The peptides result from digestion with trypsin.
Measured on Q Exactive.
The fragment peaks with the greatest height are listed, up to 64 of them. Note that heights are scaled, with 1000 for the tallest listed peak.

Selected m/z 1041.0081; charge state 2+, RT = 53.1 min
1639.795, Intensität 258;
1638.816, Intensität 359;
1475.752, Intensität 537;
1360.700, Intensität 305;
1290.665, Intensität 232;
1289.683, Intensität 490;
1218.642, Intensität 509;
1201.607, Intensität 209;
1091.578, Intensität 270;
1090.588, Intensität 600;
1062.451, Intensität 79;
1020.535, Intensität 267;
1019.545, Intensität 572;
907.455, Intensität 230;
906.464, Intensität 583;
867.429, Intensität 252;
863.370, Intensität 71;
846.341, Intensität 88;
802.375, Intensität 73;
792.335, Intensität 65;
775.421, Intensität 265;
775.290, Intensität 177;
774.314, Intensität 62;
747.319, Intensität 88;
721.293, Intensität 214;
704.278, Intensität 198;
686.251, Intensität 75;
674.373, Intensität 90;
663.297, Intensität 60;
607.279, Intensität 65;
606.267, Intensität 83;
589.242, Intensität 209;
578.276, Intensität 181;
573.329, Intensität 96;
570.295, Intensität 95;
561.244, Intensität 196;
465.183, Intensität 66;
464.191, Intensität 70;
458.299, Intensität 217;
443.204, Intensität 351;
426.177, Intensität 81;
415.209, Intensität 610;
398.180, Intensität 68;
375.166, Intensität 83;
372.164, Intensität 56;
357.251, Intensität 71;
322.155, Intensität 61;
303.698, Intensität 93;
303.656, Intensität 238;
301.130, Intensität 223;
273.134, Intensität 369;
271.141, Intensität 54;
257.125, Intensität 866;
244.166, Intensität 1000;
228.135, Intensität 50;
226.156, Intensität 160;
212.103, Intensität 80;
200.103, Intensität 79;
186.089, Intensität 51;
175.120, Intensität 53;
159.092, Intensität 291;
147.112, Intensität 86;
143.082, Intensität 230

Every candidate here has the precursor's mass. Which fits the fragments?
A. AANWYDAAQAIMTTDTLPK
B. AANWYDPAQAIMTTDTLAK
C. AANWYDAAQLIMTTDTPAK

A, which is AANWYDAAQAIMTTDTLPK.

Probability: 0.99
Assigned peaks:
y1: 147.112
y2: 244.166
y3: 357.251
y4: 458.299
y5: 573.329
y6: 674.373
y7: 775.421
y8: 906.464
y9: 1019.545
y10: 1090.588
y11: 1218.642
y12: 1289.683
y13: 1360.700
y14: 1475.752
y15: 1638.816
b2: 143.082
b3: 257.125
b4: 443.204
b5: 606.267
b6: 721.293
b7: 792.335
b8: 863.370
b10: 1062.451
y2-18: 226.156
y11-17: 1201.607
b4-17: 426.177
b5-17: 589.242
b6-17: 704.278
b7-18: 774.314
b8-17: 846.341
a4: 415.209
a5: 578.276
AN internal: 186.089
AQ internal: 200.103
AAQ internal: 271.141
NW-28 internal: 273.134
NW internal: 301.130
ANW internal: 372.164
NWY internal: 464.191
imm W: 159.092